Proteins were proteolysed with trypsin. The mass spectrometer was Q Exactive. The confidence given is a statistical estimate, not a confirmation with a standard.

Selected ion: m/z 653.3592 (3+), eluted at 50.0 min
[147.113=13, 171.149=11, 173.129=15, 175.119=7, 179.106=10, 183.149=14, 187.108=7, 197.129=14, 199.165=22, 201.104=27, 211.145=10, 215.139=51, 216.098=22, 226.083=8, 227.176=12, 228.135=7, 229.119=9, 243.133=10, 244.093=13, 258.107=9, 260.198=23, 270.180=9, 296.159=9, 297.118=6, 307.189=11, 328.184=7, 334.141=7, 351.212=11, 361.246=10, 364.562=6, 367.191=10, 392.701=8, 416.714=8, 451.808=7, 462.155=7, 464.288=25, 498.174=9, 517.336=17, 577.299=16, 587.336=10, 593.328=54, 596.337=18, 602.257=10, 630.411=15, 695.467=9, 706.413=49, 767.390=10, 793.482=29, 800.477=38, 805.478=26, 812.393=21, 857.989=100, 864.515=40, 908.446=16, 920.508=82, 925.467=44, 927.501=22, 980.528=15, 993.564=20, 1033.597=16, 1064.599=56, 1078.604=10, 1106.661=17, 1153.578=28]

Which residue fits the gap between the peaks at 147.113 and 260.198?
Delta = 113.085; match: leucine or isoleucine (L/I) (residue mass 113.084).

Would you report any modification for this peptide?
No, nothing to report.

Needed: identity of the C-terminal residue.
Lysine, K.

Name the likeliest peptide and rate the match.
NEDSRPLLLDVLEGFLK (prob. 99%)

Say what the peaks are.
y1 = 147.113 | y2 = 260.198 | y4 = 464.288 | y5 = 593.328 | y6 = 706.413 | y7 = 805.478 | y8 = 920.508 | y9 = 1033.597 | y14^2+ = 800.477 | y15^2+ = 857.989 | b2 = 244.093 | b5 = 602.257 | b7 = 812.393 | b8 = 925.467 | b10 = 1153.578 | b10^2+ = 577.299 | b2-H2O = 226.083 | b8-NH3 = 908.446 | b14-H2O^2+ = 767.390 | a2 = 216.098 | PL-CO internal = 183.149 | PL internal = 211.145 | LE-CO internal = 215.139 | LL internal = 227.176 | LD internal = 229.119 | LE internal = 243.133 | LDV internal = 328.184 | EGF internal = 334.141

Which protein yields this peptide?
Protein TONNEAU 1b (TON1B, Q9FQ24), residues 126 to 142; it is shared, with other genes numbering 3.

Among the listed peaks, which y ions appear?
y1, y2, y4, y5, y6, y7, y8, y9, y14 and y15.